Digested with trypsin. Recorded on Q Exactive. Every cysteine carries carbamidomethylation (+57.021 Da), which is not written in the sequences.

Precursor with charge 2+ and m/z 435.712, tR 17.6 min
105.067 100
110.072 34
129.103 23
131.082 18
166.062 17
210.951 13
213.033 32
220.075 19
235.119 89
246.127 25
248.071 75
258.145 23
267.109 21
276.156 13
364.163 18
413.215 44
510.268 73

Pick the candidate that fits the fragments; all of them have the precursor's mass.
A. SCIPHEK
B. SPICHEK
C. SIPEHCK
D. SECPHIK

It's A: SCIPHEK. Matched b and y ions per candidate: 4 for A, 2 for B, 0 for C and 0 for D.

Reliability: 0.98
Peak assignments:
imm(H)	110.07
y1-H2O	129.10
a2	220.08
PH internal	235.12
b2	248.07
y2-H2O	258.15
HE internal	267.11
y2	276.16
PHE internal	364.16
y3	413.22
y4	510.27